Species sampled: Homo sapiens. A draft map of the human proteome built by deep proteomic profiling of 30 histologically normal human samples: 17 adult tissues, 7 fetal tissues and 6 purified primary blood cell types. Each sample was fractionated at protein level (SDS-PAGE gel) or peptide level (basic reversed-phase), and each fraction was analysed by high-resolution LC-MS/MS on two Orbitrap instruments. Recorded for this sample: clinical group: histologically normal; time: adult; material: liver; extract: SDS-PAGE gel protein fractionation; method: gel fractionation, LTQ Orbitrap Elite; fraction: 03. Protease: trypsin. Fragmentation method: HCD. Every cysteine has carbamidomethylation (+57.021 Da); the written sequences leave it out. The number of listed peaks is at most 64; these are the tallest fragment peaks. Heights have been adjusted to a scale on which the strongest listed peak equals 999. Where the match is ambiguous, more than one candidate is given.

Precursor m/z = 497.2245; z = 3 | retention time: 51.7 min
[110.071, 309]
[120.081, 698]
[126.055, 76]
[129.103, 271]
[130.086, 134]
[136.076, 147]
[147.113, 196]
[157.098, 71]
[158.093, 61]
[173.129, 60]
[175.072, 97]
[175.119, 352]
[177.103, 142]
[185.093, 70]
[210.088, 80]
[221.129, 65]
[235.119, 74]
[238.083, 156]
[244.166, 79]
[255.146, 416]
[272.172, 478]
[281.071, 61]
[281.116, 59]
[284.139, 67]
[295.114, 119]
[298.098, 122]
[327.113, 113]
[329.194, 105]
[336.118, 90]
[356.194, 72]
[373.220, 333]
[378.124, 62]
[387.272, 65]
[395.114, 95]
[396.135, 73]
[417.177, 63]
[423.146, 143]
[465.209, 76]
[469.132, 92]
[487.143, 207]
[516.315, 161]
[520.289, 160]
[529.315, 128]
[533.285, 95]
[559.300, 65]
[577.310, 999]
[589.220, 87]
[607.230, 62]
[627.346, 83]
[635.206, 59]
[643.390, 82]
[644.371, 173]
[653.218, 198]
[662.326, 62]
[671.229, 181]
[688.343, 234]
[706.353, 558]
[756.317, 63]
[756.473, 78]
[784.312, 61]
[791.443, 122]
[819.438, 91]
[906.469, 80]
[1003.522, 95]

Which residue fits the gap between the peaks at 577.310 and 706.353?
The gap amounts to 129.043; the matching residue is glutamate (E) at residue mass 129.043.

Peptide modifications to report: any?
Yes, it is modified: acetylation on the N-terminus and oxidation on M1.

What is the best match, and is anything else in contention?
[Acetyl]-M[Oxidation]CHPSIEGFTPR
Estimated probability: 99%

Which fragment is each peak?
* 577.310 = y5
* 120.081 = imm. F
* 706.353 = y6
* 272.172 = y2
* 255.146 = y2-NH3
* 175.119 = y1
* 373.220 = y3
* 110.071 = imm. H
* 688.343 = y6-H2O
* 487.143 = b3
* 653.218 = b5-H2O
* 671.229 = b5
* 520.289 = y4
* 423.146 = b3-CH4SO
* 298.098 = internal CH
* 327.113 = b5-H2O^2
* 1003.522 = y9
* 469.132 = b3-H2O
* 819.438 = y7
* 336.118 = b5^2
* 906.469 = y8
* 235.119 = internal HP
* 356.194 = y3-NH3
* 157.098 = internal PS-CO
* 185.093 = internal PS
* 559.300 = y5-H2O
* 756.317 = a6
* 607.230 = b5-CH4SO
* 784.312 = b6
* 158.093 = y1-NH3

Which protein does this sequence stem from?
Carbamoyl-phosphate synthase [ammonia], mitochondrial (CPS1, P31327), residues 815 to 826.